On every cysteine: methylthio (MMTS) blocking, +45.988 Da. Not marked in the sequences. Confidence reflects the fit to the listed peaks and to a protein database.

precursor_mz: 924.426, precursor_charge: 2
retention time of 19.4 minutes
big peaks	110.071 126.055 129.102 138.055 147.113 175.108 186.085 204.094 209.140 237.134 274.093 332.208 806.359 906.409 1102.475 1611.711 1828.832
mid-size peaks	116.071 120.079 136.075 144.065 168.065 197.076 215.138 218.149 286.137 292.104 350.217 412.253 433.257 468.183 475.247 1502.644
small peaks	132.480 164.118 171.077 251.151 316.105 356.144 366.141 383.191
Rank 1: HVLTSAHCFTTEEQAK
Conf.: probable, 90%
Next best: none
Formula: C78H122N22O26S2
Calculated mass: 1846.8342 Da
Share of listed intensity explained: 48%
Source protein: C3/C5 convertase (CFB, A0AAD8FVW0)
Observed mass: 1846.837 Da
Residues whose order the peaks leave open: H1-V2, T4-E12
Matched peaks: {"imm. H": 110.07, "imm. F": 120.08, "y1-H2O": 129.10, "y1": 147.11, "a2": 209.14, "int. LT": 215.14, "y2": 218.15, "b2": 237.13, "b3-H2O": 332.21, "b3": 350.22, "b4-H2O": 433.26, "y4": 475.25, "y14 2+": 806.36, "b13": 1502.64, "y14": 1611.71}

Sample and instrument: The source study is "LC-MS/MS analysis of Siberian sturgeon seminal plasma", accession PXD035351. Source species: Acipenser baerii. Sample conditions: material: seminal plasma; treatment: LH-RH injection. Proteolysis was carried out with trypsin. Acquired on Orbitrap Exploris 480.